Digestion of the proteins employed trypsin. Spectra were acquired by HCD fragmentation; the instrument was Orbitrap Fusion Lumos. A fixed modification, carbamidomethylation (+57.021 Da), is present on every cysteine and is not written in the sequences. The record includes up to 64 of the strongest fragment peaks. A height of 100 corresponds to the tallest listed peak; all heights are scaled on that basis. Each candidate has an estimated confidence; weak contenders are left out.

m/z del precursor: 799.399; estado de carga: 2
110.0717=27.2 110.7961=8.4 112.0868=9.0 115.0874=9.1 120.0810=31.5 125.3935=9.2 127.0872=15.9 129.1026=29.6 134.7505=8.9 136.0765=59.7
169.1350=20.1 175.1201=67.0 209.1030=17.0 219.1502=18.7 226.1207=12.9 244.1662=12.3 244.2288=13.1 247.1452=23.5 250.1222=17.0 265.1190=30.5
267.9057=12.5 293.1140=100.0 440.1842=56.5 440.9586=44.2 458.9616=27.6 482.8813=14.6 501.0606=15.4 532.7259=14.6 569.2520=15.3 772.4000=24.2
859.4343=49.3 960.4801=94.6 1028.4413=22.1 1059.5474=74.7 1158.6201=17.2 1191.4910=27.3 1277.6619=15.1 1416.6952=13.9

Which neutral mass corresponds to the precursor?
1596.783 Da, obtained as 2 × (m/z − 1.00728).

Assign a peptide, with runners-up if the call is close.
YEFVVTSGSPVAADR (confidence 0.99)

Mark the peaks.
{"b2": 293.11, "y10": 960.48, "y11": 1059.55, "y1": 175.12, "immonium Y": 136.08, "b3": 440.18, "y9": 859.43, "immonium F": 120.08, "a2": 265.12, "y8": 772.40, "int FV": 247.15, "int FV-CO": 219.15, "y12": 1158.62, "immonium R-NH3": 112.09}

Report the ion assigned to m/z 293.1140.
It is b2 at m/z 293.1140: the first 2 residues (YE), charge 1+.